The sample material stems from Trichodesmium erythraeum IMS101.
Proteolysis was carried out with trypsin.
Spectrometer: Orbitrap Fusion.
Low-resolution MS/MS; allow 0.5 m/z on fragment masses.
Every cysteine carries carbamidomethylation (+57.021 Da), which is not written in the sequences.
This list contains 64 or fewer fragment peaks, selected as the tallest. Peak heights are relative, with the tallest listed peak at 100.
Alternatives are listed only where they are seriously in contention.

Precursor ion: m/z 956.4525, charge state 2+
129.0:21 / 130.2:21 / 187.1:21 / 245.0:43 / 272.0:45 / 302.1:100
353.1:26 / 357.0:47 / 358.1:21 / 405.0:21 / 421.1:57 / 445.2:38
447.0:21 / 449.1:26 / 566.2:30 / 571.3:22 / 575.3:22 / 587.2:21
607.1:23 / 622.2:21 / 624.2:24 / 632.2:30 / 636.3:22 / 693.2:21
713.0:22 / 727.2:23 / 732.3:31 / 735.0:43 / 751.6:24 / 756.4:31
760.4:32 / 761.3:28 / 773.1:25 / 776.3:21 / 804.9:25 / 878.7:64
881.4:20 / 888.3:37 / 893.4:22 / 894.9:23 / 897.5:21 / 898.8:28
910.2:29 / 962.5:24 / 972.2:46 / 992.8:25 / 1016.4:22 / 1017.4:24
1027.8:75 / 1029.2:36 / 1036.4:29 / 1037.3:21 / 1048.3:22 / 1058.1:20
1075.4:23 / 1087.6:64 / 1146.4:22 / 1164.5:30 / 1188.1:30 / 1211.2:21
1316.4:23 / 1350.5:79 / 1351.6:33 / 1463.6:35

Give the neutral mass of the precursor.
Take the m/z, subtract 1.00728, multiply what remains by 2, and you get 1910.890 Da.

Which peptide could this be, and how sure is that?
DEGFIGEFEQEGEGIKK (99%)

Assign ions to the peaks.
{"b3": 302.1, "y12": 1350.5, "a4": 421.1, "b2": 245.0, "y4": 445.2, "y8": 888.3, "y13": 1463.6, "y12 M+1": 1351.6, "y7": 760.4, "y13^2": 732.3, "y10": 1164.5, "y16^2": 898.8, "b4": 449.1, "y9": 1017.4, "y10-H2O": 1146.4, "y1-H2O": 129.0}

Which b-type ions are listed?
b2, b3 and b4.

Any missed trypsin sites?
Count: 1. Location: after K16.

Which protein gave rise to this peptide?
Small ribosomal subunit protein uS8 (rpsH, Q110C0), residues 42 to 58.

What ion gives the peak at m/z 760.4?
The peak at m/z 760.4 comes from y7, that is, the last 7 residues (EGEGIKK), charge 1+.